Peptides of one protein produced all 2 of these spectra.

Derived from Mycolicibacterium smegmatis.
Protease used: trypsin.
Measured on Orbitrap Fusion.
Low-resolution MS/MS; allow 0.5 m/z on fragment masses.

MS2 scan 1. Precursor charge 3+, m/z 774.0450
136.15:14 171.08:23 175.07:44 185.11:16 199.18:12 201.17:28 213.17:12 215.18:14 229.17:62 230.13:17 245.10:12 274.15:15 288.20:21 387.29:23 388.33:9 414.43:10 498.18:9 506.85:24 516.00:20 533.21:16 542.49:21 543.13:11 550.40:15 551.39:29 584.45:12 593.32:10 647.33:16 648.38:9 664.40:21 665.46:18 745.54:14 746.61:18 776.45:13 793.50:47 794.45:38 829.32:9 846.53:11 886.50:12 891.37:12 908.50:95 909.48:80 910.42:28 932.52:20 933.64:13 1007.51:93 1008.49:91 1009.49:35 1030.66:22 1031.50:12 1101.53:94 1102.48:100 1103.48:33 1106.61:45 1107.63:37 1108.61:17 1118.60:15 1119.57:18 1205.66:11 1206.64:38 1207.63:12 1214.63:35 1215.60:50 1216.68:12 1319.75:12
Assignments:
908.50,y7
1101.53,b12
1007.51,y8
793.50,y6
1106.61,y9
175.07,y1
1107.63,y9 iso1
1214.63,b13
551.39,b12^2+
506.85,b11-H2O^2+
387.29,y3
664.40,y5
542.49,b12-H2O^2+
288.20,y2
516.00,b11^2+
274.15,b3
550.40,y4
136.15,Y immonium
776.45,y6-NH3
829.32,b17^2+
Sequences that fit:
  DGTPTHGGYSGAIVVDENYVLR (confidence 0.99)

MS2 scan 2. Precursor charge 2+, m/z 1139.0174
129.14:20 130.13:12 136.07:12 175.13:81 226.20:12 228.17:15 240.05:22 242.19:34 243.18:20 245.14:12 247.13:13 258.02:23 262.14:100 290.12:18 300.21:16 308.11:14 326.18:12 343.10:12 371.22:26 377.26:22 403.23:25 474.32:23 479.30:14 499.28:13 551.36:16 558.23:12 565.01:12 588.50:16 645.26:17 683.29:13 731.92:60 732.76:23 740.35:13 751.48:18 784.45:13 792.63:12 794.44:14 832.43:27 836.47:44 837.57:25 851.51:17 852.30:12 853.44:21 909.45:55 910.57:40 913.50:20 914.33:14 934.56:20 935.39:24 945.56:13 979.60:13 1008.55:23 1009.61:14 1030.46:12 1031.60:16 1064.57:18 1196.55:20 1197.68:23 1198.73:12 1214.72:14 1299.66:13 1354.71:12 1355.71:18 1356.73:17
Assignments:
175.13,y1
909.45,y8
910.57,y8 iso1
242.19,b3
371.22,b4
403.23,y3
474.32,y4
1008.55,y9
129.14,b2
1196.55,y11
290.12,y2
751.48,y6
645.26,b6-NH3
794.44,a7
1009.61,y9 iso1
499.28,b5
136.07,Y immonium
1354.71,y13
Sequences that fit:
  AGLEQYC[Carbamidomethyl]TGTGMVGTYNAIDR (confidence 0.99)

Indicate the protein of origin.
NADP-dependent alcohol dehydrogenase C 1 (adhc1, P0CH36).

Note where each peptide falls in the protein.
AGLEQYCTGTGMVGTYNAIDR (102-122), DGTPTHGGYSGAIVVDENYVLR (123-144).

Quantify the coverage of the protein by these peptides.
The peptides cover 43 of the 349 residues, i.e. 12%.